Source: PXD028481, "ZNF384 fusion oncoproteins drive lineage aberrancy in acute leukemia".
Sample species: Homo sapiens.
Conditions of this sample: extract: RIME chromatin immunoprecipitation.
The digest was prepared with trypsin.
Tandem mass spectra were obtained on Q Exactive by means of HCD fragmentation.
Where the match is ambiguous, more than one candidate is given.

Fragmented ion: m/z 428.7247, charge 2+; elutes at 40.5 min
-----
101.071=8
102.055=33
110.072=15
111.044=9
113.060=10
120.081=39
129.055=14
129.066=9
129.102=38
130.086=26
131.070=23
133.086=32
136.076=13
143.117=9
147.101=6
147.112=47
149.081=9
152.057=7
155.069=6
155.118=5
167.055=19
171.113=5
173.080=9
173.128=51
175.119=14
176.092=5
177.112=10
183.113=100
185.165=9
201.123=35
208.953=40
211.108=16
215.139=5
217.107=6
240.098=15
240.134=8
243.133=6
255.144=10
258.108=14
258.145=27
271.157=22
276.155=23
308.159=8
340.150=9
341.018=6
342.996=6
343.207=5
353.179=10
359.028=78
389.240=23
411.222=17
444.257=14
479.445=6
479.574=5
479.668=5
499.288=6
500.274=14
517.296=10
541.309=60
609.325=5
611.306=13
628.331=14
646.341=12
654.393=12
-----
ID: [-17.0265]-QVEQLEK
Reliability: very high
Modified residues: cyclisation to pyroglutamate on the N-terminus
Monoisotopic mass: 855.4338 Da
Matched intensity: 35%
Bond coverage: 5 of 6
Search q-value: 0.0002
Protein: Eukaryotic translation initiation factor 3 subunit A (EIF3A, Q14152)
Residues: 673-679
Taxon: Homo sapiens
Assignments:
- 183.113: a2
- 147.112: y1
- 129.102: y1-H2O
- 102.055: imm. E
- 258.145: y2-H2O
- 130.086: y1-NH3
- 276.155: y2
- 389.240: y3
- 211.108: b2
- 500.274: y4-NH3
- 628.331: y5-H2O
- 646.341: y5
- 517.296: y4
- 340.150: b3
- 101.071: imm. Q
- 499.288: y4-H2O
Looks chimeric with: SILPTAPR/2 at m/z 427.76, with y1 175.119, b2 201.123, y3 343.207, y4 444.257, y5 541.309, y6 654.393